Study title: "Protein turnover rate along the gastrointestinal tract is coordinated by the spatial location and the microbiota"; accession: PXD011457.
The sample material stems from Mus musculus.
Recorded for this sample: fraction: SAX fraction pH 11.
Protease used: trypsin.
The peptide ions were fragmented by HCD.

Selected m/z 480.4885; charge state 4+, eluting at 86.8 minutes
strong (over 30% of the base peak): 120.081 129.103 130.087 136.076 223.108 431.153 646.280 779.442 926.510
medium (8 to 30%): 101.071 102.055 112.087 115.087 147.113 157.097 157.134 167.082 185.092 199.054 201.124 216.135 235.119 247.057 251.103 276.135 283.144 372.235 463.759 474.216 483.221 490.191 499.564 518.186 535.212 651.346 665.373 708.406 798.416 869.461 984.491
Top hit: C[+39.9949]MRSKPSYFAERLYK [70%]
Precursor neutral mass: 1917.925 Da
Explained peaks:
102.055,imm(E)
112.087,imm(R-NH3)
120.081,imm(F)
129.103,y1-H2O
130.087,y1-NH3
136.076,imm(Y)
147.113,y1
157.097,internal-PS-CO
167.082,internal-PS-H2O
185.092,internal-PS
216.135,internal-SK
223.108,internal-SY-CO
247.057,a2
251.103,internal-SY
372.235,internal-RSK
431.153,b3
463.759,y7 2+
490.191,a4
499.564,b12 3+
518.186,b4
646.280,b5
708.406,y5
779.442,y6
926.510,y7